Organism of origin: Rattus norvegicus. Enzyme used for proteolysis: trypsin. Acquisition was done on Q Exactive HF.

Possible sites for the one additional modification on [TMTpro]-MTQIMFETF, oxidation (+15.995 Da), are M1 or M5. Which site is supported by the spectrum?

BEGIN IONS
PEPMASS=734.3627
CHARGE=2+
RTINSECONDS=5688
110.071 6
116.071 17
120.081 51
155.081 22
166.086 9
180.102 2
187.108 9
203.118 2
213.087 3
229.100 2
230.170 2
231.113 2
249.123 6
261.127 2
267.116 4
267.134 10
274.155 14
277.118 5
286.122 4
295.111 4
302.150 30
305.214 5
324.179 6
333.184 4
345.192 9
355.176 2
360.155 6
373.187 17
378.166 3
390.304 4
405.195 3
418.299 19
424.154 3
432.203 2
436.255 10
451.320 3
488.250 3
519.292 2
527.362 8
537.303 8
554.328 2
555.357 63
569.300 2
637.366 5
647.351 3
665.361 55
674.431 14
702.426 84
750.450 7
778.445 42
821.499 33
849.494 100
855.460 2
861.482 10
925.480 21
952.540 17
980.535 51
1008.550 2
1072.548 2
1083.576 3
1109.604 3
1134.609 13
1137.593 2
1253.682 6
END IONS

The answer is M5, corresponding to [TMTpro]-MTQIM[Oxidation]FETF. Judged by b1 at 436.255, b3 at 665.361 and b4 at 778.445, the fit is to M5 and not to M1.

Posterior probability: 99%
Fragment ions:
y1: 166.086
y2: 267.134
b1: 436.255
b2: 537.303
b3: 665.361
b4: 778.445
b5: 925.480
b6: 1072.548
y2-H2O: 249.123
y3-H2O: 378.166
b2-H2O: 519.292
b3-H2O: 647.351
b5-CH4SO: 861.482
b6-CH4SO: 1008.550
b7-CH4SO: 1137.593
a3: 637.366
a4: 750.450
int(M[Oxidation]FE): 424.154
F immonium: 120.081
tag ion: 305.214